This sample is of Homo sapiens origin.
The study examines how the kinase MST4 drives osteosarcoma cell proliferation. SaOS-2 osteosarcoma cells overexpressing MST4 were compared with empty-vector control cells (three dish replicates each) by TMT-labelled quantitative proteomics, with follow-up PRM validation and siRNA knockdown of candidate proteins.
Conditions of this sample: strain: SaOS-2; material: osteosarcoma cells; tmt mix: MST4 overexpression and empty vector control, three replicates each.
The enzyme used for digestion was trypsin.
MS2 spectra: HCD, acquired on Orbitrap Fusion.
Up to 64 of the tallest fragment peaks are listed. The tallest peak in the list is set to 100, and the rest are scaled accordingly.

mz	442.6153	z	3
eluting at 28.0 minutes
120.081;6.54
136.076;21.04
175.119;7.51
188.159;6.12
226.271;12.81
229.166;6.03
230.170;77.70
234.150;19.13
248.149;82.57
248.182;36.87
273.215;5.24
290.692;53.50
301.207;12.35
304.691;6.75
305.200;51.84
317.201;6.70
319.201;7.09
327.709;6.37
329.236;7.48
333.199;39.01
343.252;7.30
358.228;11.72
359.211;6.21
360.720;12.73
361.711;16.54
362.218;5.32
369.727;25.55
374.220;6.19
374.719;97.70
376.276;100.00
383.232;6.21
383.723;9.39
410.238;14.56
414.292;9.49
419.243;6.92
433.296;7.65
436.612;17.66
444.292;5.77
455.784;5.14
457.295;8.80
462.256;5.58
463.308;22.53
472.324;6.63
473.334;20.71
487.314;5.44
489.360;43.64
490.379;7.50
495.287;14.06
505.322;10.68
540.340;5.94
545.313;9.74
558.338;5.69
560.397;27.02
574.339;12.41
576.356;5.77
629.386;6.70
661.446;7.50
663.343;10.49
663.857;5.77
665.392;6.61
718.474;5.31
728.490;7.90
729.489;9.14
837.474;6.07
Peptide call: (tmt)-SQIAHALK(tmt)
Estimated probability: 99%
PTMs: a TMT 6/10/11-plex tag on the N-terminus and a TMT 6/10/11-plex tag on K8
Theoretical neutral mass: 1324.8233 Da
Backbone bonds with an ion: 6 of 7
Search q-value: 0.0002
Precursor neutral mass: 1324.824 Da
Order not fixed by the main ion series: Q2-I3
What each peak is:
230.170	cleaved tag
317.201	b1
374.719	b5-H2O++
376.276	y1
383.723	b5++
410.238	b6-H2O++
419.243	b6++
436.612	p-H2O+++
489.360	y2
505.322	y7++
540.340	b3-H2O
558.338	b3
560.397	y3
629.386	b4
837.474	b6